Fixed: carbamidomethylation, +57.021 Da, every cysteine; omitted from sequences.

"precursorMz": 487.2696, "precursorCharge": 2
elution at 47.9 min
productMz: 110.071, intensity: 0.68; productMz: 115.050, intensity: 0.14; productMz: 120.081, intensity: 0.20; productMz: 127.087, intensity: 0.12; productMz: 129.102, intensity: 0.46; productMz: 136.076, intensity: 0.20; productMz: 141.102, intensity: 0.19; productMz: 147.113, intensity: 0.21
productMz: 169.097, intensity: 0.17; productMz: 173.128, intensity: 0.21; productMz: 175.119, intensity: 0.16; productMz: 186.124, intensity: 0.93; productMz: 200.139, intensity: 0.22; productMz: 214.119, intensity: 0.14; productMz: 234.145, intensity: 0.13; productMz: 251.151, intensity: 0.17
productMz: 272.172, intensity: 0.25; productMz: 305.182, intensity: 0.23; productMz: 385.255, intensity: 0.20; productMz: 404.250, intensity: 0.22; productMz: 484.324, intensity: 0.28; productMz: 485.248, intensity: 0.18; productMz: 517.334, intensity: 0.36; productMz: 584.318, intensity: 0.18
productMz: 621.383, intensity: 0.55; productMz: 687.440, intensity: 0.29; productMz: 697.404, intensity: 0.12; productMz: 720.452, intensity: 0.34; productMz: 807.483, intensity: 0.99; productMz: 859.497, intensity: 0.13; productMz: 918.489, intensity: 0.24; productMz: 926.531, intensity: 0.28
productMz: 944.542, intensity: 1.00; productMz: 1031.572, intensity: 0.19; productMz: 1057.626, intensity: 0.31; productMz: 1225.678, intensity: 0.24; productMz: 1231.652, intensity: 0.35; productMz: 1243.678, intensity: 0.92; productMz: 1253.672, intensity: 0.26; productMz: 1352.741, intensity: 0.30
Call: GGGDGLLVASK
How sure: high
Calculated monoisotopic mass: 972.5240 Da
Matched intensity: 16%
Cleavages seen: 7 of 10
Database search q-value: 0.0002
Residues the ladder does not order: G3-D4, G5-L6
Ion assignments: b2 = 115.050, y1-H2O = 129.102, y1 = 147.113, y2 = 234.145, y3 = 305.182, y4 = 404.250, y5 = 517.334, y7 = 687.440

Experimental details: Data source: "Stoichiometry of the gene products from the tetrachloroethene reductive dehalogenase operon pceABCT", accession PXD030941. Cleavage enzyme: trypsin. The data come from Orbitrap Exploris 480.